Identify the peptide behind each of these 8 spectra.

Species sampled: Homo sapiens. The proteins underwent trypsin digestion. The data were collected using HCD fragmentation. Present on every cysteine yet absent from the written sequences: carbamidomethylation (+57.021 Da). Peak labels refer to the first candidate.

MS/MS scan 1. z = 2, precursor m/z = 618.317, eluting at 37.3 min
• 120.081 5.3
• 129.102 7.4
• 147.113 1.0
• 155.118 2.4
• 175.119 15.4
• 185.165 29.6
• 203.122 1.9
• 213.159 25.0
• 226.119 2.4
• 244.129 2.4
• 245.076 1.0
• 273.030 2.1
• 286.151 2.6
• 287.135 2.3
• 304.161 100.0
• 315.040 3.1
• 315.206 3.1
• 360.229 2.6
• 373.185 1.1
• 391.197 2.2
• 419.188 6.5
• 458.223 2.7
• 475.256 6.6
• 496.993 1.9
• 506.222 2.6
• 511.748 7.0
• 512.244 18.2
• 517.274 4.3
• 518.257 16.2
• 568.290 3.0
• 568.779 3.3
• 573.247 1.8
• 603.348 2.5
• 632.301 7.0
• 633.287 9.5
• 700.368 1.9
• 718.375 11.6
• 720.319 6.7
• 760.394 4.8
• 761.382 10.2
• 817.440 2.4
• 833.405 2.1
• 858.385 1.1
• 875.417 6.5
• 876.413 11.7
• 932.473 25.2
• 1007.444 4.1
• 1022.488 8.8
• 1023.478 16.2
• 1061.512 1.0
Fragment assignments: 120.081 = imm. F | 175.119 = y1 | 185.165 = a2 | 213.159 = b2 | 244.129 = internal DK | 245.076 = internal N(+0.98)E | 286.151 = y2-H2O | 287.135 = y2-NH3 | 304.161 = y2 | 360.229 = b3 | 391.197 = internal FDK | 419.188 = y3 | 458.223 = b8-NH3^2 | 475.256 = b4 | 506.222 = internal FDKD | 512.244 = y8^2 | 518.257 = y4 | 568.779 = y9^2 | 603.348 = b5 | 633.287 = y5 | 700.368 = b6-H2O | 718.375 = b6 | 761.382 = y6 | 817.440 = b7 | 858.385 = y7-H2O | 876.413 = y7 | 932.473 = b8 | 1023.478 = y8 | 1061.512 = b9
Peptide candidates:
- VLFDKDVN(+0.98)ER - almost certain, 99%
Elemental formula: C54H86N14O19
Cleavages seen: 9 of 9

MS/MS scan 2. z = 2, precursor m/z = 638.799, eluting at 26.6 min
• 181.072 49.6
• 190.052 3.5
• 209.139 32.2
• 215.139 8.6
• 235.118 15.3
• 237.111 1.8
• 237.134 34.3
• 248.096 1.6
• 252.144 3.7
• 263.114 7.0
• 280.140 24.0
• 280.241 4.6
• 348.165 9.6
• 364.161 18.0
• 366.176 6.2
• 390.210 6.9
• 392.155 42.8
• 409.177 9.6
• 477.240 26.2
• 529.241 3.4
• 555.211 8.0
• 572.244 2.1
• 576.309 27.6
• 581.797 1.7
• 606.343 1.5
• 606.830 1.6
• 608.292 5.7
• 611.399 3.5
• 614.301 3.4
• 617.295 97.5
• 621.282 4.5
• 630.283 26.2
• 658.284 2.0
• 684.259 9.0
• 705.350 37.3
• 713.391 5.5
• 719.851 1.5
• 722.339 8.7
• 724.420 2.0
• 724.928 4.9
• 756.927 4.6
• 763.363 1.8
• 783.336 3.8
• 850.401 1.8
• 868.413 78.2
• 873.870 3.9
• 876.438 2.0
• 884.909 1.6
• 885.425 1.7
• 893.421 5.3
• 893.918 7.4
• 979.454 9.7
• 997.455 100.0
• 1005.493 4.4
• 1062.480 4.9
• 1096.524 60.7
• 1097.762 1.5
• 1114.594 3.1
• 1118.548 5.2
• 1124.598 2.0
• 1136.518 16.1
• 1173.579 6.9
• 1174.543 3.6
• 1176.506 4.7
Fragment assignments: 181.072 = b1 | 252.144 = a2 | 280.140 = b2 | 390.210 = y3 | 409.177 = b3 | 477.240 = y4 | 572.244 = b4 | 576.309 = y5 | 630.283 = precursor-NH3^2 | 705.350 = y6 | 850.401 = y7-H2O | 868.413 = y7 | 997.455 = y8 | 1096.524 = y9
Peptide candidates:
- (+43.01)-HVEYEVSSQR - almost certain, 99%
Elemental formula: C53H81N17O20
Cleavages seen: 7 of 9

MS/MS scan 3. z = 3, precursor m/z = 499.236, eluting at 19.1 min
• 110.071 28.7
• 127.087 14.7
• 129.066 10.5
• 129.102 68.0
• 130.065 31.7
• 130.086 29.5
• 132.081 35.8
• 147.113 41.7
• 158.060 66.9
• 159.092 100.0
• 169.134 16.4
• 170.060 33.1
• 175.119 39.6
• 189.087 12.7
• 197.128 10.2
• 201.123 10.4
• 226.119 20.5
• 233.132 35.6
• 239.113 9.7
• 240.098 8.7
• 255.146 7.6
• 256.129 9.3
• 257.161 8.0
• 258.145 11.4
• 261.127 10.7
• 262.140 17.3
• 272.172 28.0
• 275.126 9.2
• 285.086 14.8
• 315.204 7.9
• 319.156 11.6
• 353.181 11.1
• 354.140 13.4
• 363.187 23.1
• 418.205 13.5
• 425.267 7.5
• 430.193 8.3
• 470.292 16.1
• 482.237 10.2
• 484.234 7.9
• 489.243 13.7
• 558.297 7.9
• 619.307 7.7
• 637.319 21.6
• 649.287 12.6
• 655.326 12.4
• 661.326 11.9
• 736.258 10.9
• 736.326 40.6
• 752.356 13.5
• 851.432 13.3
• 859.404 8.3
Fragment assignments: 110.071 = imm. H | 129.102 = y1-H2O | 130.086 = y1-NH3 | 147.113 = y1 | 159.092 = imm. W | 262.140 = y2 | 319.156 = y5^2 | 354.140 = internal HTD | 363.187 = y3 | 482.237 = y4-H2O
Peptide candidates:
- WDTNKVDHHTDK - highly likely, 90%
Elemental formula: C64H94N20O22
Cleavages seen: 4 of 11

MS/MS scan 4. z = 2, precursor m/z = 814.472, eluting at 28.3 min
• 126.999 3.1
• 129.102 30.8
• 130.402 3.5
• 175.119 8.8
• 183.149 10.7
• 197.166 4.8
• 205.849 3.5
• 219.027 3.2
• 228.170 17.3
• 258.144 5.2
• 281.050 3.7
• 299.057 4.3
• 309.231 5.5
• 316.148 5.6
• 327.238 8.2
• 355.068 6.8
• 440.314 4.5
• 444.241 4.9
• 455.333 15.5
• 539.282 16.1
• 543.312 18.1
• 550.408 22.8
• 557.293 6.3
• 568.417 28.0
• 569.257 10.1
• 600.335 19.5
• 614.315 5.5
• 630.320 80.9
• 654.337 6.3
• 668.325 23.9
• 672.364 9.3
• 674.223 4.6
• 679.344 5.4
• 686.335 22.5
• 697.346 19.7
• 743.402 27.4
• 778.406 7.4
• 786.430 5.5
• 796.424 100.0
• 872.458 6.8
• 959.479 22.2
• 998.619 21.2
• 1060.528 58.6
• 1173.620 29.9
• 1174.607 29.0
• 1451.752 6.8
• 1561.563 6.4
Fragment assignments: 175.119 = y1 | 228.170 = b2 | 309.231 = b3-H2O | 327.238 = b3 | 455.333 = b4 | 550.408 = b5-H2O | 568.417 = b5 | 630.320 = y5 | 743.402 = y6 | 959.479 = y8 | 998.619 = b9 | 1060.528 = y9 | 1173.620 = y10
Peptide candidates:
- KVVKITSEIPQTER - almost certain, 99%
Elemental formula: C71H126N20O23
Cleavages seen: 8 of 13

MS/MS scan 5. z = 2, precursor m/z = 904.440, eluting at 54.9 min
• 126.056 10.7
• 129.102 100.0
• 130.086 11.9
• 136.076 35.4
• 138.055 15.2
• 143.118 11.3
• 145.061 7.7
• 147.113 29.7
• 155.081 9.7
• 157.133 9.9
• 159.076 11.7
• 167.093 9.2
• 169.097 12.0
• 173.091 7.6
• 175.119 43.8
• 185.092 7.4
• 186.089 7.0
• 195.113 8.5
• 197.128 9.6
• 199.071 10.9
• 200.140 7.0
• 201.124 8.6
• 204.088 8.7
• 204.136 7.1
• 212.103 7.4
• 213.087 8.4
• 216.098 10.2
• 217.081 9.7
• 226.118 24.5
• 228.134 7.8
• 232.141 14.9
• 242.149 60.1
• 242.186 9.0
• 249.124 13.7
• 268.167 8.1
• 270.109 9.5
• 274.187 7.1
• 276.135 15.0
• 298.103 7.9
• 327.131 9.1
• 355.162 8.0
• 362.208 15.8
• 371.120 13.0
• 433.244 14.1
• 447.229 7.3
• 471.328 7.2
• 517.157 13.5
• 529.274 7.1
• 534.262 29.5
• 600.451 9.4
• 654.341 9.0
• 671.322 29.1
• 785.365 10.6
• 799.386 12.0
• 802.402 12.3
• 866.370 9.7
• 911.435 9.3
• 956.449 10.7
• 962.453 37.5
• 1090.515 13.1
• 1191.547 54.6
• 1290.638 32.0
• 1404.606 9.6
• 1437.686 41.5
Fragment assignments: 136.076 = imm. Y | 175.119 = y1 | 242.149 = b3 | 447.229 = y4 | 534.262 = y5 | 671.322 = y6 | 799.386 = y7 | 962.453 = y8 | 1090.515 = y9 | 1191.547 = y10 | 1290.638 = y11 | 1437.686 = y12
Peptide candidates:
- GAIQ(+0.98)FVTQYQHSSGQR - highly likely, 90%
- GAIQFVTQYQHSSGQR as its M+1 isotope - less likely, 10%
Elemental formula: C78H118N24O26
Cleavages seen: 11 of 15

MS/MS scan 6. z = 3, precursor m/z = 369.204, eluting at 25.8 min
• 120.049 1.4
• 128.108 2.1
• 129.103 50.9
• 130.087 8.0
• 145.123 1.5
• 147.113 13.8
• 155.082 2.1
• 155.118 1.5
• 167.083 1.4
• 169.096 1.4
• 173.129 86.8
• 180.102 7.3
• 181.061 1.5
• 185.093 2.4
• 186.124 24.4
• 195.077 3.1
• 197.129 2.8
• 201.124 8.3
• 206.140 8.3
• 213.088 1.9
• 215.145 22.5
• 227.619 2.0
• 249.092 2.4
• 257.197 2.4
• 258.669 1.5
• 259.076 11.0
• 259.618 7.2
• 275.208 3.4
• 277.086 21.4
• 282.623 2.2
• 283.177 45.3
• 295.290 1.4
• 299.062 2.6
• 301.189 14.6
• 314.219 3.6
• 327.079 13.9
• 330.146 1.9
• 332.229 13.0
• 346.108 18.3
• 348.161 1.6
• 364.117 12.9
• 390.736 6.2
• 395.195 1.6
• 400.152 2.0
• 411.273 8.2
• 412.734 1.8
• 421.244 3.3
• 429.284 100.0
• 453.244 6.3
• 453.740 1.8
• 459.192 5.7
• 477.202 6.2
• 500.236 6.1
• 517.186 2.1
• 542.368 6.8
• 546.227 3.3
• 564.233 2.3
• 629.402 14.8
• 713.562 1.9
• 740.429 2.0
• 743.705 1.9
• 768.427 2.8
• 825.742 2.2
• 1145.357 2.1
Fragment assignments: 129.103 = y1-H2O | 130.087 = y1-NH3 | 147.113 = y1 | 155.082 = internal PG | 173.129 = a2 | 186.124 = internal GK | 201.124 = b2 | 215.145 = y4^2 | 249.092 = internal M(+15.99)E-CO | 257.197 = y2-H2O | 259.076 = internal M(+15.99)E-H2O | 275.208 = y2 | 277.086 = internal M(+15.99)E | 283.177 = internal PGK | 314.219 = y3-H2O | 330.146 = b3-H2O | 332.229 = y3 | 346.108 = internal M(+15.99)ES-H2O | 348.161 = b3 | 364.117 = internal M(+15.99)ES | 411.273 = y4-H2O | 421.244 = y8-CH4SO^2 | 429.284 = y4 | 453.244 = y8^2 | 459.192 = b4-H2O | 477.202 = b4 | 500.236 = b5-CH4SO | 542.368 = y5 | 546.227 = b5-H2O | 564.233 = b5 | 629.402 = y6 | 740.429 = y7-H2O
Peptide candidates:
- SLM(+15.99)ESLPGKK - almost certain, 99%
Elemental formula: C47H84N12O16S
Cleavages seen: 8 of 9

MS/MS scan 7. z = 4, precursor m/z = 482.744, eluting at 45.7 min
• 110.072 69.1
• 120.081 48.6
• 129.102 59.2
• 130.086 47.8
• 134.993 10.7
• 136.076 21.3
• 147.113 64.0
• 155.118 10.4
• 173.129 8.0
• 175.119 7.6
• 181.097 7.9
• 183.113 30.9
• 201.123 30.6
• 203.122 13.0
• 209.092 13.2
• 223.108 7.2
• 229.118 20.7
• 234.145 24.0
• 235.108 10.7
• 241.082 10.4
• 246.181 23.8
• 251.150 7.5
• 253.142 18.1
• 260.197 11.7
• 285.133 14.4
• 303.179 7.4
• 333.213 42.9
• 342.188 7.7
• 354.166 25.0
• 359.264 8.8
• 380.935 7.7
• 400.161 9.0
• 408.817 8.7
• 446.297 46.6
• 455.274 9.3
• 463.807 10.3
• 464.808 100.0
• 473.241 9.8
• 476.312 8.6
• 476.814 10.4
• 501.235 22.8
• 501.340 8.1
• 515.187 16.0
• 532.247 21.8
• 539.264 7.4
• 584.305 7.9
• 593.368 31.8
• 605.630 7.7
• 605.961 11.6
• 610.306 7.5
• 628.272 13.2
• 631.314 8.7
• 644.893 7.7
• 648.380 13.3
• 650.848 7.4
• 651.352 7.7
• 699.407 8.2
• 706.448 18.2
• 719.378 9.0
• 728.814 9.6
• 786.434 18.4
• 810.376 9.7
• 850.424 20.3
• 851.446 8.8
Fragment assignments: 110.072 = imm. H | 120.081 = imm. F | 129.102 = y1-H2O | 130.086 = y1-NH3 | 147.113 = y1 | 201.123 = a2 | 229.118 = b2 | 246.181 = y2 | 359.264 = y3 | 400.161 = internal DFH | 501.340 = y5 | 515.187 = internal DDFH | 605.630 = y16^3 | 605.961 = y16^3 13C | 628.272 = b5 | 648.380 = y6 | 650.848 = y12^2 | 651.352 = y12^2 13C | 699.407 = y7-CH4SO | 719.378 = y13^2 | 786.434 = y8-CH4SO | 810.376 = b7-H2O | 850.424 = y8
Peptide candidates:
- LDDFHLSIHSDM(+15.99)AAIVK - almost certain, 99%
Elemental formula: C85H134N22O27S
Cleavages seen: 10 of 16

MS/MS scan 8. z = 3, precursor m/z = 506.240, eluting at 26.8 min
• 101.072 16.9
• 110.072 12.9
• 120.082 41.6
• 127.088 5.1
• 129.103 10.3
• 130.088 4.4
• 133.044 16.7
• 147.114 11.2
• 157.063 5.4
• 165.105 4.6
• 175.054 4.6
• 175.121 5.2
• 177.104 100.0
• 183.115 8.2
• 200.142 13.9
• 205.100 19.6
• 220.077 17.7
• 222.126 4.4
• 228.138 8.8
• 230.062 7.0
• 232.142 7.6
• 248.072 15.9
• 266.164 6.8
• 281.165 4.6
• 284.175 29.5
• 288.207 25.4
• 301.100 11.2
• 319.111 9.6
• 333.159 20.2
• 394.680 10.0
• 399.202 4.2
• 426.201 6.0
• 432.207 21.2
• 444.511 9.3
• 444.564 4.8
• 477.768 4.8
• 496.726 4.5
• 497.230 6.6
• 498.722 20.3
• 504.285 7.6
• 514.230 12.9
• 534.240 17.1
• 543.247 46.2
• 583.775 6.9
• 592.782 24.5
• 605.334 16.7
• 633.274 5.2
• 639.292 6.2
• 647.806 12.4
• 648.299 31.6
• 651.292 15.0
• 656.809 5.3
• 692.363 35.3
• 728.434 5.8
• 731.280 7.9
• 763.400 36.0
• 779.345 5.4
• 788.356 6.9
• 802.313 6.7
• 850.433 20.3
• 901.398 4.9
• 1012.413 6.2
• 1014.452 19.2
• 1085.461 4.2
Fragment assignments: 101.072 = imm. Q | 110.072 = imm. H | 120.082 = imm. F | 129.103 = y1-H2O | 130.088 = y1-NH3 | 147.114 = y1 | 177.104 = a2 | 200.142 = internal QV-CO | 205.100 = b2 | 228.138 = internal QV | 266.164 = y2-H2O | 284.175 = y2 | 333.159 = b3 | 394.680 = y6^2 | 399.202 = y3 | 498.722 = y8-H2O^2 | 514.230 = y4 | 534.240 = y9-H2O^2 | 543.247 = y9^2 | 583.775 = y10-H2O^2 | 592.782 = y10^2 | 633.274 = y5-H2O | 647.806 = y11-H2O^2 | 648.299 = y11-NH3^2 | 651.292 = y5 | 656.809 = y11^2 | 731.280 = internal PEHHN(+0.98)D | 788.356 = y6 | 1014.452 = y8
Peptide candidates:
- GFQVAPEHHN(+0.98)DHK - highly likely, 90%
Elemental formula: C66H93N21O21
Cleavages seen: 10 of 12